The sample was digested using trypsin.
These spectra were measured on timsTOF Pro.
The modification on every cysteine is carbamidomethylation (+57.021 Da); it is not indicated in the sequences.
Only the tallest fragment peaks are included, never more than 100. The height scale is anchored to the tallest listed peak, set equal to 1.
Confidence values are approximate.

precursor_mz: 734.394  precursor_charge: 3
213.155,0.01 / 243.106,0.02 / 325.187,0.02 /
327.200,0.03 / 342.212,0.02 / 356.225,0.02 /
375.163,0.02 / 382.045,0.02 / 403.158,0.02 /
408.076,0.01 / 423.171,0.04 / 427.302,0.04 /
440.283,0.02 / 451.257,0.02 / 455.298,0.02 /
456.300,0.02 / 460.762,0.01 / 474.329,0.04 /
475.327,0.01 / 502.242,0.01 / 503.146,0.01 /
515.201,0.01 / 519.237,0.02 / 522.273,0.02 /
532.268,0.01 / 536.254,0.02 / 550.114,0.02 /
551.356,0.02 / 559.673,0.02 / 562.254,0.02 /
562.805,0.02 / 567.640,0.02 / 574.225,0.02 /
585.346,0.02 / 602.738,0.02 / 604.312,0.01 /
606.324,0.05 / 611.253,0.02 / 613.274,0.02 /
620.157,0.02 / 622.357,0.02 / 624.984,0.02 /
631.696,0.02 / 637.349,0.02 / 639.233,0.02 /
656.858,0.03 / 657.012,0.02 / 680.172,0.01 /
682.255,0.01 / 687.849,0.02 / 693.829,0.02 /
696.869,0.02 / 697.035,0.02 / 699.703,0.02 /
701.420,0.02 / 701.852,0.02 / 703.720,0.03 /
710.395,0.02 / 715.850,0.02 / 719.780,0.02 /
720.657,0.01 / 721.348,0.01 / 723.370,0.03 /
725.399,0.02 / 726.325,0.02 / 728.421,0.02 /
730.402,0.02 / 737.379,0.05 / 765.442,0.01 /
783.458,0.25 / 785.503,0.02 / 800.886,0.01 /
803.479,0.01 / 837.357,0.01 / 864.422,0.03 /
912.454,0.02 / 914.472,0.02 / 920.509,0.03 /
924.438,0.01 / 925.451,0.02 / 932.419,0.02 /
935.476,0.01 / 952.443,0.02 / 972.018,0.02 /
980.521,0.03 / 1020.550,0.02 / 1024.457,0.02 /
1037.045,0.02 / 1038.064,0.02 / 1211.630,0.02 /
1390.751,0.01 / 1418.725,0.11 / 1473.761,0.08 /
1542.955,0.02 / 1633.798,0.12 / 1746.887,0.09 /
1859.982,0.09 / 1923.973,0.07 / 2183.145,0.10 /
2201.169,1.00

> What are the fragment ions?
2201.17 (p), 783.46 (y7), 1633.80 (y14), 1418.73 (b12), 1859.98 (y16), 1746.89 (y15), 1473.76 (y13), 1923.97 (b17-H2O), 737.38 (y13^2), 606.32 (y11^2), 423.17 (internal-CYV), 427.30 (a4), 474.33 (y4), 920.51 (y8), 864.42 (b15^2), 327.20 (internal-NVL), 455.30 (b4), 440.28 (internal-NVLI), 1037.05 (y18^2), 912.45 (b16-NH3^2), 1211.63 (y11), 325.19 (b3-NH3), 342.21 (b3), 728.42 (b6), 637.35 (internal-PPDITI), 536.25 (internal-ICYV), 551.36 (b5-NH3), 562.81 (y10^2), 710.40 (b6-H2O), 765.44 (y7-H2O), 460.76 (y8^2)

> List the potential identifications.
1. KNVLICYVSGFHPPDITIK (prob. 0.99)

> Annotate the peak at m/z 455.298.
m/z 455.298 is identified as b4, representing the first 4 residues (KNVL), charge 1+.

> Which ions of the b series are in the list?
b3, b4, b6, b12 and b15.